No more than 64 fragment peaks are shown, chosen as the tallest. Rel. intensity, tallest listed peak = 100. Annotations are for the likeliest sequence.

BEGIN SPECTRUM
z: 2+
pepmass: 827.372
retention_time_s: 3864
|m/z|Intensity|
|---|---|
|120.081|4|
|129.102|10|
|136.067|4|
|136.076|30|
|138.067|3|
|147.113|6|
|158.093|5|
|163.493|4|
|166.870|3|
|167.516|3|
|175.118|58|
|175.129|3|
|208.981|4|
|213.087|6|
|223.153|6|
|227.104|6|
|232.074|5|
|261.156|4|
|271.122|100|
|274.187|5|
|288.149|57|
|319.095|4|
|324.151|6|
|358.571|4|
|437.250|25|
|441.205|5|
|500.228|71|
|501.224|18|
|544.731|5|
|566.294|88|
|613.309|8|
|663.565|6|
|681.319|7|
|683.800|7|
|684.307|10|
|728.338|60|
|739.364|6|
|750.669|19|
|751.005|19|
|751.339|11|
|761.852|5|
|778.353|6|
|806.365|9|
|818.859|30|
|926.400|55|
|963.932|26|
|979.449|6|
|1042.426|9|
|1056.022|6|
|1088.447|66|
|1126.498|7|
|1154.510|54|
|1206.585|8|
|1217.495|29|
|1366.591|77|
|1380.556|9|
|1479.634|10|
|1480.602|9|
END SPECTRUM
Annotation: 136.076 is immonium Y, 158.093 is y1-17, 175.118 is y1, 213.087 is int(PD), 271.122 is b2-17, 274.187 is y2, 288.149 is b2, 437.250 is y3, 500.228 is b4, 544.731 is b9^2, 566.294 is y4, 613.309 is b5, 681.319 is y5, 683.800 is y11^2, 684.307 is y11^2 M+1, 728.338 is b6, 761.852 is y12^2, 818.859 is prec-17^2, 926.400 is y7, 1088.447 is b9, 1154.510 is y9, 1217.495 is b10, 1366.591 is y11, 1380.556 is b11, 1479.634 is b12
Sequences that fit:
#1 MRPDIDNMDEYVR - 0.99
Molecular formula: C68H108N20O24S2
Monoisotopic mass: 1652.7287 Da
Protein: Splicing factor 3B subunit 1 (SF3B1, O75533)
Position in protein: 613-625

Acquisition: In terms of species, the sample is from Homo sapiens. The sample: strain: LoVo. How were the ions fragmented? By HCD.